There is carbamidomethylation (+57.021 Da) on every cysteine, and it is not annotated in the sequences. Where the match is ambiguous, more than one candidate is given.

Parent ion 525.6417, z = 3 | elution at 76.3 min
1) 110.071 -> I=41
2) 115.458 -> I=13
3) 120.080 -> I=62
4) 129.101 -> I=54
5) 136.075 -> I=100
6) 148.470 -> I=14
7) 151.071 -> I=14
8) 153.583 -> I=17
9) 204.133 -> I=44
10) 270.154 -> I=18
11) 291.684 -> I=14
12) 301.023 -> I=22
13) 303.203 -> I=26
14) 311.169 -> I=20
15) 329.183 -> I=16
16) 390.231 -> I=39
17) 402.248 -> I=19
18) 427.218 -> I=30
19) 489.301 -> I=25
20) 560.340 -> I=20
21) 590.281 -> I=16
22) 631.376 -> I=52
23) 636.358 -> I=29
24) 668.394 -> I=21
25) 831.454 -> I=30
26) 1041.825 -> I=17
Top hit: KLPLTDYLAAVSVGK (firm)
Modified residues: none; Chemical formula: C73H123N17O21; Calculated monoisotopic mass: 1573.9079 Da; Precursor error: -3.0 ppm; Intensity explained: 61%; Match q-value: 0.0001; Organism: Nitrospira moscoviensis; Neutral mass: 1573.903 Da
Annotated peaks: 204.133 y2, 303.203 y3, 390.231 y4, 489.301 y5, 560.340 y6, 631.376 y7, 668.394 b6, 831.454 b7, 129.101 y1-H2O, 329.183 int. AAVS, 427.218 int. PLTD, 590.281 int. PLTDY, 136.075 Imm-Y

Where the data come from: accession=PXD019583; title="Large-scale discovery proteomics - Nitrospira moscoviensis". The sample is from Nitrospira moscoviensis. Conditions of this sample: run type: fraction series; strain: M-1; genome: NZ_CP011801.1; material: cells; medium: NOB mineral salts medium with nitrite; setting: membrane bioreactor, steady state; extract: soluble protein fraction, high pH reversed-phase fractionated; fraction: high pH fraction 7. The proteins had been digested by trypsin. The data come from Q Exactive.